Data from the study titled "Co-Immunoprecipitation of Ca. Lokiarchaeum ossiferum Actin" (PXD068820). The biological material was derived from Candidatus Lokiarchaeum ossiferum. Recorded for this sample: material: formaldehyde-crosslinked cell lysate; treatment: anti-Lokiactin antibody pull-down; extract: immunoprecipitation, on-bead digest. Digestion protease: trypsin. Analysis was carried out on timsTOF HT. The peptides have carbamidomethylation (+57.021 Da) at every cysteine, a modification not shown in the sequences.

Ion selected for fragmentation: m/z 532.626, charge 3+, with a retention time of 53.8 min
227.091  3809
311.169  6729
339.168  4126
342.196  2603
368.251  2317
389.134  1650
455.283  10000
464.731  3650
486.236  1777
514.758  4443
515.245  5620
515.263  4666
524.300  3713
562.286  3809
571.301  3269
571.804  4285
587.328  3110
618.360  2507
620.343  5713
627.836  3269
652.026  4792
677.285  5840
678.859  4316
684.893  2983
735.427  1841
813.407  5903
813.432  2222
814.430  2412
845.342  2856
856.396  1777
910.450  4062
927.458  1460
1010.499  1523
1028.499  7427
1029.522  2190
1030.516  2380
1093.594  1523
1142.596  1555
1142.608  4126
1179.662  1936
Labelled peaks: 342.196 [b3+], 455.283 [b4+], 514.758 [y8++], 515.263 [y8++ M+1], 562.286 [y9-H2O++], 571.301 [y9++], 571.804 [y9++ M+1], 587.328 [b10++], 627.836 [y10++], 813.407 [y6+], 927.458 [y7+], 1010.499 [y8-H2O+], 1028.499 [y8+]
Peptide matches: {"LDILITNFDKFEK": "near certain, 99%"}
PTMs: none
Molecular formula: C75H118N16O22
Monoisotopic mass: 1594.8607 Da
Share of listed intensity explained: 39%
Bond coverage: 6 of 12
Protein match: SDR family oxidoreductase (NEF87_002424, A0ABY6HUL1)
Taxon: Candidatus Lokiarchaeum